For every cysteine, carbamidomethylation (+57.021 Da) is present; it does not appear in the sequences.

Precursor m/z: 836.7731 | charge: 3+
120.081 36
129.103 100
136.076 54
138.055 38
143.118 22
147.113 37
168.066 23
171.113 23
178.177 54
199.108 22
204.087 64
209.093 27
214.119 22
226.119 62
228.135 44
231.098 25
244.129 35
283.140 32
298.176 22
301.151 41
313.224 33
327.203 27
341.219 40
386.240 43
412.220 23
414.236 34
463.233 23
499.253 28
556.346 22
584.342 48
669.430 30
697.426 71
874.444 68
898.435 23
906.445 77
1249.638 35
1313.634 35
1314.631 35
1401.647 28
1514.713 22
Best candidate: DKGIGLIPTVNSPGHM[Oxidation]DAILNAMK
Est. probability: 0.85
Alternative assignments: none in contention
Modified residues: oxidation on M16
Calculated mass: 2507.2876 Da
Precursor neutral mass: 2507.297 Da
Stretches of unproven order: D1-K2, G5-L6, P8-V10, N11-S12, P13-L20, N21-M23
Assignments:
* 129.10 = y1-H2O
* 147.11 = y1
* 199.11 = b4-NH3++
* 226.12 = b2-H2O
* 228.14 = GIG internal
* 244.13 = b2
* 283.14 = b3-H2O
* 298.18 = PTV internal
* 301.15 = b3
* 341.22 = ILN internal
* 386.24 = a4
* 412.22 = PTVN internal
* 414.24 = b4
* 463.23 = y4
* 499.25 = PTVNS internal
* 556.35 = a6
* 584.34 = b6
* 669.43 = a7
* 697.43 = b7
* 874.44 = y17-CH4SO++
* 906.45 = y17++
* 1249.64 = y12-CH4SO
* 1313.63 = y12
* 1314.63 = y12 13C
* 1514.71 = y14

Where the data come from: Enzyme used for proteolysis: trypsin. The fragmentation method was HCD, and the measurements were made on Orbitrap Fusion Lumos.